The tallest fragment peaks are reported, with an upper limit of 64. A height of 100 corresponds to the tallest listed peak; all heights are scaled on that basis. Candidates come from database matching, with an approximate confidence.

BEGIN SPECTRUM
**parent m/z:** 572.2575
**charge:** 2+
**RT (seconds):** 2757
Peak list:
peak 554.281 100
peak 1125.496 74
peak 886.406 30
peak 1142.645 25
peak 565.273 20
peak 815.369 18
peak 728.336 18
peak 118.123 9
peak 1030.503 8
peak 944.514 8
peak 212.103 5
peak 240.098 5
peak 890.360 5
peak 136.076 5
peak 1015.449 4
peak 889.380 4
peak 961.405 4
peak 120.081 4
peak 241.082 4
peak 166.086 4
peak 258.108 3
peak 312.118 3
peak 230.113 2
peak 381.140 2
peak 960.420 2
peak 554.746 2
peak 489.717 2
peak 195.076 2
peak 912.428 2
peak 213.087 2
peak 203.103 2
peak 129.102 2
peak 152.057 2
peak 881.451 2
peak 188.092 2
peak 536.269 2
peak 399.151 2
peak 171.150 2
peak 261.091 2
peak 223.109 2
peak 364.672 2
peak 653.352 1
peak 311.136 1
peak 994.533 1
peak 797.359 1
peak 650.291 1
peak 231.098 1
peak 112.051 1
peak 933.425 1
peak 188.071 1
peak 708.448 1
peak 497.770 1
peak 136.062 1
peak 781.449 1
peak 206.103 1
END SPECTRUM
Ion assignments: {"166.09": "y1", "565.27": "y5", "728.34": "y6", "364.67": "y6 2+", "815.37": "y7", "886.41": "y8", "1015.45": "y9", "258.11": "b2", "489.72": "b9 2+", "797.36": "y7-H2O", "240.10": "b2-H2O", "241.08": "b2-NH3", "311.14": "b3-H2O", "312.12": "b3-NH3", "399.15": "b4-NH3", "889.38": "b8-H2O", "890.36": "b8-NH3", "960.42": "b9-H2O", "961.41": "b9-NH3", "230.11": "a2", "120.08": "Imm-F", "136.08": "Imm-Y"}
Sequences that fit:
* QEASYGRDAF [high, 99%]
Mods: none; Error: +1.0 ppm; Matched intensity: 35%; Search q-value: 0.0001; From protein: Unconventional myosin-Id (MYO1D, O94832); Protein's organism: Homo sapiens; Neutral mass: 1142.500 Da; Order not shown by the fragments: G6-A9

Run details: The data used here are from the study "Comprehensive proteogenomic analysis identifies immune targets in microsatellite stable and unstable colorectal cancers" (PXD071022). Organism of origin: Homo sapiens. Sample conditions: material: primary tumor tissue (sigmoid colon); clinical group: colon adenocarcinoma; extract: HLA class I peptides (W6/32 immunoprecipitation). Data were acquired on peptides that had not been treated with a protease. Acquired on Orbitrap Ascend.